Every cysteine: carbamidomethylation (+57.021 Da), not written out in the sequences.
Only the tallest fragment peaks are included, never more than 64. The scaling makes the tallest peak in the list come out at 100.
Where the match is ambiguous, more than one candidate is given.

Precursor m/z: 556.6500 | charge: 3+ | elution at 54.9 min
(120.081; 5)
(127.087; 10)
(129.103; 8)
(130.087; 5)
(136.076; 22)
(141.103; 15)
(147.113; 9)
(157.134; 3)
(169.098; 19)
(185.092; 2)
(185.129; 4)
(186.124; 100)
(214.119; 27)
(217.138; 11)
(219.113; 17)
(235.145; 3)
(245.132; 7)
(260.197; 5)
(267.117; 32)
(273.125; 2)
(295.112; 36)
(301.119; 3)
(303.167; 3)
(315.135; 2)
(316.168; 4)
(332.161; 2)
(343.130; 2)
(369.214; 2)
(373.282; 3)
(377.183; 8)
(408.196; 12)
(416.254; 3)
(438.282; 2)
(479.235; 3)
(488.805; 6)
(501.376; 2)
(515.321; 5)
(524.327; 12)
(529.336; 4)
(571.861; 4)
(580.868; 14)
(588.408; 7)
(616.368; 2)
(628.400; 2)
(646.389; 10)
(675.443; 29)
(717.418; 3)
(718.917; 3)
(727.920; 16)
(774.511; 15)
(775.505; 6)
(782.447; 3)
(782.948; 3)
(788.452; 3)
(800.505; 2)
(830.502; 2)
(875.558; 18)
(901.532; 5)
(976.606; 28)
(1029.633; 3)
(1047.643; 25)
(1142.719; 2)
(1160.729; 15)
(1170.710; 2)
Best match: NVYMLATTVSSKILK - high, 90%
Formula: C75H130N18O22S
Calculated monoisotopic mass: 1666.9328 Da
Cleavages seen: 13 of 14
Taxon: Homo sapiens
Measured neutral mass: 1666.928 Da
Peak labels:
186.124: a2
295.112: int YM
267.117: int YM-CO
675.443: y6
976.606: y9
214.119: b2
1047.643: y10
136.076: imm. Y
875.558: y8
727.920: y13 2+
774.511: y7
1160.729: y11
580.868: y11 2+
408.196: int YML
524.327: y10 2+
217.138: int ML-CO
646.389: y12 2+
147.113: y1
129.103: y1-H2O
377.183: b3
588.408: y5
245.132: int ML
488.805: y9 2+
260.197: y2
515.321: y10-H2O 2+
130.087: y1-NH3
185.129: int LA
316.168: int MLA
571.861: y11-H2O 2+
157.134: int LA-CO
416.254: int SSKI
1029.633: y10-H2O
479.235: int YMLA
373.282: y3
718.917: y13-H2O 2+
303.167: int SSK
1142.719: y11-H2O
438.282: y8 2+
501.376: y4

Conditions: The analysed material came from Homo sapiens. The protein sample was treated with trypsin for digestion. Ion dissociation was performed by HCD.